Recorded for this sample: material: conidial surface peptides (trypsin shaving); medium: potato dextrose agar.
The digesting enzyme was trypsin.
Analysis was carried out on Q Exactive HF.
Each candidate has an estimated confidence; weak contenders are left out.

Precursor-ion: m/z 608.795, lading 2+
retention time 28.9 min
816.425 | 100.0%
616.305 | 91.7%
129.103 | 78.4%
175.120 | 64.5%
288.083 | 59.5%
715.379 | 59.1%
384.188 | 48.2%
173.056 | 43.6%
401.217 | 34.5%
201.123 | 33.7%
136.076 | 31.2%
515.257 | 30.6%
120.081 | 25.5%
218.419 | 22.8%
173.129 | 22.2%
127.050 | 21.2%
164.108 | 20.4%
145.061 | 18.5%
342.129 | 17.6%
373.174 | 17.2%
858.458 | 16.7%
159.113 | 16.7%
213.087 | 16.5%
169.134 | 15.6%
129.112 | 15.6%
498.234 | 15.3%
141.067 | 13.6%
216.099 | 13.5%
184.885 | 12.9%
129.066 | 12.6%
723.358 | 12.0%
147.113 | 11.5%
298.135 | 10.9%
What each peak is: 175.120: y1 +R, 401.217: y3 +PE, 515.257: y4 +N, 616.305: y5 +T, 715.379: y6 +V, 816.425: y7 +T, 173.056: b2 +GD, 288.083: b3 +D, 384.188: y3-NH3, 498.234: y4-NH3, 145.061: a2, 173.129: TV-CO internal, 201.123: TV internal, 216.099: TN internal
Peptide matches:
#1 GDDLTVTNPER - 99%
Calculated mass: 1215.5731 Da
Share of listed intensity explained: 62%
Bond coverage: 8 of 10
Precursor neutral mass: 1215.575 Da
Order not shown by the fragments: G1-D2, P9-E10